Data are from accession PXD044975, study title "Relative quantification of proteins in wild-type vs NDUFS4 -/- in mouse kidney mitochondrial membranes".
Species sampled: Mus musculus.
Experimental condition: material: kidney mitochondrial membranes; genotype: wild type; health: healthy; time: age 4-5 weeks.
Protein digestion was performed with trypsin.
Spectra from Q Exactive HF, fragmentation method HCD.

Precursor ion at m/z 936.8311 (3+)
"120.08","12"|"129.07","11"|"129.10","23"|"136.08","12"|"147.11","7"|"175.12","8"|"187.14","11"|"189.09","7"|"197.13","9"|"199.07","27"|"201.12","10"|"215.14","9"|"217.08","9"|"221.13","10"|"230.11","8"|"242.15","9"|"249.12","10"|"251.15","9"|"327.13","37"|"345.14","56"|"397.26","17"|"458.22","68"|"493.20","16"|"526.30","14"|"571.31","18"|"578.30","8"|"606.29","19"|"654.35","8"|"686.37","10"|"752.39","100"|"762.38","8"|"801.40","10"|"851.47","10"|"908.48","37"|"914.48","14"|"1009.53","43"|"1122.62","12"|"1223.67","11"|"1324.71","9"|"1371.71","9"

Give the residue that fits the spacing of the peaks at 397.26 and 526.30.
The gap comes to 129.04. The residue that fits is glutamate (E), residue mass 129.04.

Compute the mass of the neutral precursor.
2807.471 Da, found by subtracting 1.00728 from the m/z and multiplying the difference by 3.

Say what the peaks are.
y1+ 147.11 | y3+ 397.26 | y4+ 526.30 | y6+ 752.39 | y7+ 851.47 | y8+ 908.48 | y9+ 1009.53 | y10+ 1122.62 | y11+ 1223.67 | y12+ 1324.71 | b2+ 217.08 | b3+ 345.14 | b4+ 458.22 | b5+ 571.31 | b12+ 1371.71 | y1-H2O+ 129.10 | b2-H2O+ 199.07 | b3-H2O+ 327.13 | b6-H2O+ 654.35 | a2+ 189.09 | internal IT-CO 187.14 | internal VP 197.13 | internal TV 201.12 | internal IT 215.14 | internal TQ 230.11 | internal QL 242.15 | internal HI 251.15 | internal PEEH 493.20 | internal PEEHI 606.29

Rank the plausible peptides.
DTQLITVDEKLDITTLTGVPEEHIK (0.99)

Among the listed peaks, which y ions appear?
y1, y3, y4, y6, y7, y8, y9, y10, y11 and y12.